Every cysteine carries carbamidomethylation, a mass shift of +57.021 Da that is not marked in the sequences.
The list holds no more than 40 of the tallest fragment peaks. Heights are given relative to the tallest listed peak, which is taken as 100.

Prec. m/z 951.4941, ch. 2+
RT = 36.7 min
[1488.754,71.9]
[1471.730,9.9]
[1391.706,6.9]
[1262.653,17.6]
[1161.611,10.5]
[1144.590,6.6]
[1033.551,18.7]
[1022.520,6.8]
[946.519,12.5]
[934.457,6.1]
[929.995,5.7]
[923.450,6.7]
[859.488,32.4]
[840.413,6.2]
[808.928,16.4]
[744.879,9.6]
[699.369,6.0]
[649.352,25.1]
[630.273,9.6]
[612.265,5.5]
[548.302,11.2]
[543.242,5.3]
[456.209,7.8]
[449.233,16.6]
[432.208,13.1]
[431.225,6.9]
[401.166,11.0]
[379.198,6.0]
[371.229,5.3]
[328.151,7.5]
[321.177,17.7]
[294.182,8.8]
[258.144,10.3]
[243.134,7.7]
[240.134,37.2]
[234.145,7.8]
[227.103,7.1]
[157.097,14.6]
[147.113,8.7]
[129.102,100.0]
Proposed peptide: (carb)-LEKPETQSSPITVQSSK
How sure: confident, 99%
Other possibilities: none
Modified residues: carbamylation on the N-terminus
Formula: C80H136N22O31
Calculated monoisotopic mass: 1900.9742 Da
Cleavages seen: 15 of 16
Protein match: Integrator complex subunit 12 (INTS12, Q96CB8)
Protein positions: 120-136
Organism: Homo sapiens
Measured neutral mass: 1900.974 Da
Fragment assignments:
a(1) 129.102
y(1) 147.113
b(1) 157.097
int(PE) 227.103
y(2) 234.145
a(2) 258.144
y(3) 321.177
int(PET) 328.151
y(4)-H2O 431.225
y(4)-NH3 432.208
y(4) 449.233
int(PETQ) 456.209
int(PETQS) 543.242
y(5) 548.302
int(PETQSS) 630.273
y(6) 649.352
y(14) 2+ 744.879
y(15) 2+ 808.928
y(8) 859.488
y(9) 946.519
y(10) 1033.551
y(11)-NH3 1144.590
y(11) 1161.611
y(12) 1262.653
y(13) 1391.706
y(14)-NH3 1471.730
y(14) 1488.754

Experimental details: The sample was obtained from Homo sapiens. Sample details: clinical group: histologically normal; time: adult; material: CD4+ T cells; extract: basic reversed-phase peptide fractionation; method: basic reversed-phase fractionation, LTQ Orbitrap Elite; fraction: 17. The protease used was trypsin. The spectra were recorded with HCD fragmentation.